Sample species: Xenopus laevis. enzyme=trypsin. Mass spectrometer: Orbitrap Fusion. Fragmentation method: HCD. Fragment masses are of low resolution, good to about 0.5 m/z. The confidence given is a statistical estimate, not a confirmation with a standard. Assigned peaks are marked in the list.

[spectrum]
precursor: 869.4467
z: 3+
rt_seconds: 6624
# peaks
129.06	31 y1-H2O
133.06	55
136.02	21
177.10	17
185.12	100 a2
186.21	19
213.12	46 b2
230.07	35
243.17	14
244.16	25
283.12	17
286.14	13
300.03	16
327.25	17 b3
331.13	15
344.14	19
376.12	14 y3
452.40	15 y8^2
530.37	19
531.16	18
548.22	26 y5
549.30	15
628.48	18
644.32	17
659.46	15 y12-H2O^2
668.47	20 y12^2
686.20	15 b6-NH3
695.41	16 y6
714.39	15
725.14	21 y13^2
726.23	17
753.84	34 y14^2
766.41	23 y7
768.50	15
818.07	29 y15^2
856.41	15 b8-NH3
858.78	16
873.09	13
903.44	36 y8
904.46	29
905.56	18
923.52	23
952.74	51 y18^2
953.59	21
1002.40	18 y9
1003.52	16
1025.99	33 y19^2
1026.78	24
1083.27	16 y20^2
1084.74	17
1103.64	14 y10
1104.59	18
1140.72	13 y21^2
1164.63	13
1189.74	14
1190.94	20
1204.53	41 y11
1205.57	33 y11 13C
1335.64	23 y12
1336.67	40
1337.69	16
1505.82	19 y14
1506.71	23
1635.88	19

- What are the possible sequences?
  VINDNFGIVEGLMTTVHAFTATQK
Assignment confidence: 99%
Close rivals: nothing close

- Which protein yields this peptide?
  Glyceraldehyde-3-phosphate dehydrogenase (gapdh, P51469), residues 161 to 184 (other genes whose proteins hold it: 1).